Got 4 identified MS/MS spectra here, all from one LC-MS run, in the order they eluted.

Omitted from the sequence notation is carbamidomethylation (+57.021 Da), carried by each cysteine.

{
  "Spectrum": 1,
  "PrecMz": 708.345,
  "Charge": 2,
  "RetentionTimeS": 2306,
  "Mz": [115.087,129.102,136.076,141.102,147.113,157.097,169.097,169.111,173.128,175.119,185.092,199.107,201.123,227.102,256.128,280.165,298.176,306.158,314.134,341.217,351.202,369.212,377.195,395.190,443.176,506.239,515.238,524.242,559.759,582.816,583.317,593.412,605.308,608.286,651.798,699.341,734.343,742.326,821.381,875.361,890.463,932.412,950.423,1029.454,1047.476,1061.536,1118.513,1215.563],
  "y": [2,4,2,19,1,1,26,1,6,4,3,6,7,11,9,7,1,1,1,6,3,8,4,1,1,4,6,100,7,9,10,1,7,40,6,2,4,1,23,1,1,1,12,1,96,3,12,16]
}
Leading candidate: LSPAPESEVEAMR, 99%
Chemical formula: C59H98N16O22S
Peak identities:
mz,ion
175.119,y1
306.158,y2
377.195,y3
506.239,y4
605.308,y5
734.343,y6
821.381,y7
950.423,y8
1047.476,y9
524.242,y9++
1118.513,y10
559.759,y10++
1215.563,y11
608.286,y11++
651.798,y12++
201.123,b2
298.176,b3
369.212,b4
932.412,y8-H2O
515.238,y9-H2O++
280.165,b3-H2O
351.202,b4-H2O
173.128,a2
341.217,a4
699.341,precursor-H2O++
141.102,int. PA-CO
157.097,int. SP-CO
169.097,int. PA
185.092,int. SP
199.107,int. PE-CO
227.102,int. PE
256.128,int. SPA
314.134,int. PES
395.190,int. PAPE
443.176,int. PESE

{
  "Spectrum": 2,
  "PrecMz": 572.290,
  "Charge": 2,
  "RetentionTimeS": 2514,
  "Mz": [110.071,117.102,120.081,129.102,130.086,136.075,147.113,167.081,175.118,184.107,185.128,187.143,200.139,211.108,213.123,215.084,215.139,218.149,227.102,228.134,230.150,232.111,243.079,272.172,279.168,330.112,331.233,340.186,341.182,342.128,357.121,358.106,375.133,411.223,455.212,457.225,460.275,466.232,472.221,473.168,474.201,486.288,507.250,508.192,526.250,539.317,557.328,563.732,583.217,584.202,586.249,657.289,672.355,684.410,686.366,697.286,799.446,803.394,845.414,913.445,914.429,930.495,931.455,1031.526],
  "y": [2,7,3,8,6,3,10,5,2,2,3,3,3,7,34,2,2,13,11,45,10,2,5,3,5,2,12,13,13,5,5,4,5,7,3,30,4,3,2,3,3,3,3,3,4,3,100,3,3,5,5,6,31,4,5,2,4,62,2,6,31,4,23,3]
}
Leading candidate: (+42.01)-AVQMDPELAK, 99%
Chemical formula: C49H82N12O17S
Peak identities:
mz,ion
147.113,y1
218.149,y2
331.233,y3
460.275,y4
557.328,y5
279.168,y5++
672.355,y6
803.394,y7
931.455,y8
466.232,y8++
213.123,b2
341.182,b3
472.221,b4
129.102,y1-H2O
130.086,y1-NH3
200.139,y2-H2O
539.317,y5-H2O
913.445,y8-H2O
914.429,y8-NH3
457.225,y8-H2O++
507.250,y9-NH3++
185.128,a2
227.102,int. PE
228.134,int. VQ
340.186,int. PEL
342.128,int. DPE
375.133,int. QMD
411.223,int. PELA
455.212,int. DPEL
473.168,int. MDPE
474.201,int. VQMD

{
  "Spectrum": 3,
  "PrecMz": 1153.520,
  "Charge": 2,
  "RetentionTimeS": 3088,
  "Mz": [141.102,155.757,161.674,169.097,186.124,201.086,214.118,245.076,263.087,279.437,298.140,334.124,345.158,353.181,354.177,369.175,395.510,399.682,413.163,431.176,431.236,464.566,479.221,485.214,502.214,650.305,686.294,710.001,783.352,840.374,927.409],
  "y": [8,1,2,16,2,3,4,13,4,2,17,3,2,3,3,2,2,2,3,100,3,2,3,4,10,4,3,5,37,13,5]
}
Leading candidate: NVMSAFGLTDDQVSGPPSAPAED via the M+1 peak, 90%
Chemical formula: C97H149N25O38S
Peak identities:
mz,ion
263.087,y2
334.124,y3
431.176,y4
502.214,y5
686.294,y7
783.352,y8
840.374,y9
927.409,y10
214.118,b2
345.158,b3
245.076,y2-H2O
413.163,y4-H2O
485.214,b5-H2O
186.124,a2
141.102,int. AP-CO
169.097,int. AP
201.086,int. AE
298.140,int. PAE
353.181,int. PPSA
369.175,int. APAE

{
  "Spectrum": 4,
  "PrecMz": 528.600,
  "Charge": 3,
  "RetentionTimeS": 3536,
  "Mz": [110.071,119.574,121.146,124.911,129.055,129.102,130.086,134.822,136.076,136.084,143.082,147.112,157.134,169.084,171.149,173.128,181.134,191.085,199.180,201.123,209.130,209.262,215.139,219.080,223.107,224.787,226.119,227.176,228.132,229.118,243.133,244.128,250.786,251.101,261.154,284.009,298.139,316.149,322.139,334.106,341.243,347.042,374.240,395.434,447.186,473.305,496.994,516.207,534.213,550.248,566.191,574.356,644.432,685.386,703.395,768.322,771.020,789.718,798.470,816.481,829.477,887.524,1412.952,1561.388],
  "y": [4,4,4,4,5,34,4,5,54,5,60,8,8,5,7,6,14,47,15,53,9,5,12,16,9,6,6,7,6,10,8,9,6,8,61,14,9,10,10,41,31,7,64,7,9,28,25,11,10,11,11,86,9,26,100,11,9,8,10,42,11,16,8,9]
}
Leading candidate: SMDLSYALETVLNK, 90%
Chemical formula: C69H114N16O24S
Peak identities:
mz,ion
147.112,y1
261.154,y2
374.240,y3
473.305,y4
574.356,y5
703.395,y6
816.481,y7
887.524,y8
219.080,b2
334.106,b3
447.186,b4
534.213,b5
768.322,b7
129.102,y1-H2O
130.086,y1-NH3
244.128,y2-NH3
685.386,y6-H2O
798.470,y7-H2O
516.207,b5-H2O
191.085,a2
173.128,int. LS-CO
201.123,int. LS
215.139,int. LE-CO
223.107,int. SY-CO
228.132,int. LN
229.118,int. DL
243.133,int. LE
251.101,int. SY
298.139,int. DLS-H2O
316.149,int. DLS
322.139,int. SYA
136.076,imm(Y)

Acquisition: Sampled organism(s): Homo sapiens. Frag. method: HCD.